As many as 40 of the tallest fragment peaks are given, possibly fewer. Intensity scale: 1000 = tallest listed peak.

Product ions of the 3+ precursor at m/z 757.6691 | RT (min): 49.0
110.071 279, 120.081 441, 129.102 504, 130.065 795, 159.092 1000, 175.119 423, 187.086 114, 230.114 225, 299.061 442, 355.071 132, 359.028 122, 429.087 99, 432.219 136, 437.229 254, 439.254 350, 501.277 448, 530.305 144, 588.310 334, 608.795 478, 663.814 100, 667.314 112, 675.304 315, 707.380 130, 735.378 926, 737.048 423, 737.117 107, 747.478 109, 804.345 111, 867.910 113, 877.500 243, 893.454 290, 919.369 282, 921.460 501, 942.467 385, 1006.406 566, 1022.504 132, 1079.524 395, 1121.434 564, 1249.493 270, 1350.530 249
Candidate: RSTGVSFWTQDSDENEQER
P(correct): 99%
Formula: C93H139N29O38
Calculated mass: 2269.9836 Da
Intensity explained: 54%
Bonds covered: 12 of 18
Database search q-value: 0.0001
Source protein: Protein phosphatase 1 regulatory subunit 12A (Ppp1r12a, Q9DBR7)
Protein positions: 850-868
Organism: Mus musculus
Neutral mass: 2269.985 Da
Fragment matches: 175.12 y1; 432.22 y3; 675.30 y5; 804.35 y6; 919.37 y7; 1006.41 y8; 1121.43 y9; 1249.49 y10; 1350.53 y11; 501.28 b5; 588.31 b6; 735.38 b7; 921.46 b8; 1022.50 b9; 707.38 a7; 230.11 internal TQ; 120.08 imm. F; 159.09 imm. W

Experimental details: Material from Mus musculus was analysed. Biotinylated synthetic RNA baits (A or m6A) on streptavidin-agarose incubated with mHippoE-2 cell lysate, washed at least five times, eluted with free biotin; LC-MS/MS on Q Exactive HF. Sample details: strain: mHippoE-2; material: hippocampal cell line lysate; extract: RNA pulldown, streptavidin-agarose, biotin elution. Proteolytic enzyme: trypsin. Instrument for these spectra: Q Exactive HF.